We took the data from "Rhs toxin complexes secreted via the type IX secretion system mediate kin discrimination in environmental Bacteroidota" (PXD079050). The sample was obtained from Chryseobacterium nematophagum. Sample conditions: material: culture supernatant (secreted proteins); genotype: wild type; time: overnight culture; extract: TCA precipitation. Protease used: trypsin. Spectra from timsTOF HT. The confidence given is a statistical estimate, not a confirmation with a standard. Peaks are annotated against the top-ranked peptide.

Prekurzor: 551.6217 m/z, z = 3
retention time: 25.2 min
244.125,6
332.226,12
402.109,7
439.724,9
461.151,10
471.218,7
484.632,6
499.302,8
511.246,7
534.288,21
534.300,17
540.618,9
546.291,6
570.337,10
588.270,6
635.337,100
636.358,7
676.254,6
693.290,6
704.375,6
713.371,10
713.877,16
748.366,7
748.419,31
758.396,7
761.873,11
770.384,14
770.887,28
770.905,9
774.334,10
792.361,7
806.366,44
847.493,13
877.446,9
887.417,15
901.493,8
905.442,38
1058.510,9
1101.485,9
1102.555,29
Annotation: 332.226 y3 +KGK, 534.288 y5 +SD, 635.337 y6 +T, 748.419 y7 +L, 847.493 y8 +V, 770.384 y14++, 806.366 b7, 905.442 b8 +V, 761.873 y14-NH3++, 511.246 b5-H2O, 887.417 b8-H2O, 1102.555 b10-NH3, 877.446 a8
Likeliest peptide: IDGKDYNVLTSDKGK [fairly high, 90%]
PTMs: none; Formula: C71H117N19O26; Calculated monoisotopic mass: 1651.8417 Da; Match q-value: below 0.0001; Neutral mass: 1651.843 Da